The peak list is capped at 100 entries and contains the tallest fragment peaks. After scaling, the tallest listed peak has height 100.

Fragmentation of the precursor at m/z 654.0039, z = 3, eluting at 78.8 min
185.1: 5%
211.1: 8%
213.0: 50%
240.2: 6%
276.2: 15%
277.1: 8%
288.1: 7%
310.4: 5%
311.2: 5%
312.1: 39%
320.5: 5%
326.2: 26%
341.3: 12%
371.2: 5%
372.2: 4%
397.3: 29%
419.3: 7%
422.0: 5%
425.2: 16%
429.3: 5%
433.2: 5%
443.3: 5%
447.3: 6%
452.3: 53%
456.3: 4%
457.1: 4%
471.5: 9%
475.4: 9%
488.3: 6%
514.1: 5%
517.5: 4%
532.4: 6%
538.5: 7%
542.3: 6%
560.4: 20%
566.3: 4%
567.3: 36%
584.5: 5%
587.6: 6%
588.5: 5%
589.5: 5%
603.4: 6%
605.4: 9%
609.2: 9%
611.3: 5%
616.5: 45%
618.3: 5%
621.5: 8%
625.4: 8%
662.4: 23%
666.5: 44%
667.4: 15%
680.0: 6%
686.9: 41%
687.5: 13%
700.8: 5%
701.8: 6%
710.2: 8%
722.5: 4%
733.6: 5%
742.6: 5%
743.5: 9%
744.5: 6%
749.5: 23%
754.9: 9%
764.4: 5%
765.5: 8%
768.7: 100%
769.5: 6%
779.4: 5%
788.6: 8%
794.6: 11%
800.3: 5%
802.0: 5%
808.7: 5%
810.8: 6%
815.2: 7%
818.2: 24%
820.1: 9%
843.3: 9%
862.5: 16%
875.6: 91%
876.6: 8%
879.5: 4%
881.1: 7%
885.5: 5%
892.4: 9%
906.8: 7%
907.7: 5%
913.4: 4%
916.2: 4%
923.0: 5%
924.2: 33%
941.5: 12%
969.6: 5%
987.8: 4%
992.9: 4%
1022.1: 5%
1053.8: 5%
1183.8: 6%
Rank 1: LPDVYGVFQFKVDYNR
How sure: confident
Precursor error: +0.4 ppm
Bond coverage: 11 of 15
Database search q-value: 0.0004
Measured neutral mass: 1958.990 Da
Assignments: y(12)^2 at 768.7; y(14)^2 at 875.6; y(3) at 452.3; y(15)^3 at 616.5; y(5) at 666.5; y(11)^2 at 686.9; y(4) at 567.3; y(15)^2 at 924.2; a(4) at 397.3; b(3) at 326.2; y(13)^2 at 818.2; a(5) at 560.4; b(4) at 425.2; y(5)+i at 667.4; y(7) at 941.5; y(6) at 794.6; y(9)^2 at 609.2; b(13)^2 at 754.9; y(7)^2 at 471.5; b(2) at 211.1

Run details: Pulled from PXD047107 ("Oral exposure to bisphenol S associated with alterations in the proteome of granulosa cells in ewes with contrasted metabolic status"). Sample organism: Ovis aries. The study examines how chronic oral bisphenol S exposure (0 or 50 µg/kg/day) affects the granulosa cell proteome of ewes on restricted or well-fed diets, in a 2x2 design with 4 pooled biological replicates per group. Sample conditions: strain: Ile-de-France; material: granulosa cells from preovulatory follicles; fraction: gel band 3. The sample was digested using trypsin. MS used: LTQ Orbitrap Velos. MS2 resolution: low (0.5 m/z tolerance).